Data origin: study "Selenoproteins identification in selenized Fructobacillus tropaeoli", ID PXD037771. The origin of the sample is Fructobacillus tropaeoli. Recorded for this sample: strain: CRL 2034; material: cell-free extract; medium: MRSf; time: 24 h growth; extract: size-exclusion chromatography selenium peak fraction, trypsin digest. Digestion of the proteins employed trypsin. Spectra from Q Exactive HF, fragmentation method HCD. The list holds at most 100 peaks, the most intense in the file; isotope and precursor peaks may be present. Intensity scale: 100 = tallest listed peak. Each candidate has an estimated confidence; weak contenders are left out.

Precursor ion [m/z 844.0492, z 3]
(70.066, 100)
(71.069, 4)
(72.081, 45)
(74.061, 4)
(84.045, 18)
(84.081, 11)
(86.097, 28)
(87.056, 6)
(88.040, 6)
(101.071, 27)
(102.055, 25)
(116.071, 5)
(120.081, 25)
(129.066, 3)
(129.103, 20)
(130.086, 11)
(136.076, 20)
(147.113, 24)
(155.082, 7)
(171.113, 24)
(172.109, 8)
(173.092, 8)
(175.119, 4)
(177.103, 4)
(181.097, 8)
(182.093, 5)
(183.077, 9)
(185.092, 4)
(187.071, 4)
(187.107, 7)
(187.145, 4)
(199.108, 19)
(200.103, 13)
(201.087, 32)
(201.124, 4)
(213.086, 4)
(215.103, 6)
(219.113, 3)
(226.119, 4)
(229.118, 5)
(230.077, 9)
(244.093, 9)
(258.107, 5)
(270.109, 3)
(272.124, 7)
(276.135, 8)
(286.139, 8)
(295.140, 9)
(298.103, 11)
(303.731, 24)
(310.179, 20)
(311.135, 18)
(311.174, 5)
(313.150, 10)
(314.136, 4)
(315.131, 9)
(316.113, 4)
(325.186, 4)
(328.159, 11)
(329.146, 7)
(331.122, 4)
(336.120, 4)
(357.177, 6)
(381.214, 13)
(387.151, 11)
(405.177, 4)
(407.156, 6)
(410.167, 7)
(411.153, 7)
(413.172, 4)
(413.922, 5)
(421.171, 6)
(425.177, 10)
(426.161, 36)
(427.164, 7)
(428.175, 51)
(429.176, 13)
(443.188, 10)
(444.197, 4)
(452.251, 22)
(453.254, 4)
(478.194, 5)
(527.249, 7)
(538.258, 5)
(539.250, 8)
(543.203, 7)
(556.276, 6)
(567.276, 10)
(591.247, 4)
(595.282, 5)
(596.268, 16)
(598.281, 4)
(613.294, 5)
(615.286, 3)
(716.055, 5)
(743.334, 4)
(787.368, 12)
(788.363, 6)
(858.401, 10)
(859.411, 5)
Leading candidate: QAQDLGFAEADPTNDVAGYDAAYK
Posterior probability: 99%
Other candidates: none close
PTMs: none
Monoisotopic mass: 2529.1296 Da
Error: -1.5 ppm
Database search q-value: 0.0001
Neutral mass: 2529.126 Da
Ion assignments:
mz,ion
70.066,imm P
71.069,imm P M+1
72.081,imm V
74.061,y1++
84.045,imm E-H2O
84.081,imm K-NH3
86.097,imm L/I
87.056,imm N
88.040,imm D
101.071,a1
102.055,imm E
120.081,imm F
129.066,internal-AG
129.103,y1-H2O
130.086,y1-NH3
136.076,imm Y
147.113,y1
171.113,internal-LG
172.109,a2
173.092,internal-AE-CO
181.097,internal-PT-H2O
182.093,b2-H2O
183.077,b2-NH3
185.092,internal-DP-CO
187.071,internal-AD
187.107,internal-DV-CO
199.108,internal-PT
200.103,b2
201.087,internal-AE
201.124,internal-DL-CO
213.086,internal-DP
215.103,internal-DV
219.113,internal-FA
229.118,internal-DL
230.077,internal-ND
244.093,internal-QD
258.107,internal-DAA
272.124,internal-AEA
276.135,internal-GFA
286.139,internal-DLG
295.140,internal-PTN-H2O
298.103,internal-EAD-H2O
310.179,y2
311.135,b3-NH3
313.150,internal-PTN
314.136,internal-DPT
315.131,internal-AQD
316.113,internal-EAD
328.159,b3
329.146,internal-NDV
336.120,internal-GYD
357.177,internal-QDL
381.214,y3
387.151,internal-AEAD
405.177,internal-GFAE
407.156,internal-AGYD
421.171,internal-YDAA
425.177,b4-H2O
426.161,b4-NH3
427.164,b4-NH3 M+1
428.175,internal-DPTN
429.176,internal-DPTN M+1
443.188,b4
452.251,y4
453.254,y4 M+1
527.249,internal-PTNDV
538.258,b5-H2O
539.250,b5-NH3
556.276,b5
567.276,y5
595.282,b6-H2O
596.268,b6-NH3
598.281,internal-PTNDVA
613.294,b6
743.334,b7-NH3
787.368,y7
858.401,y8
859.411,y8 M+1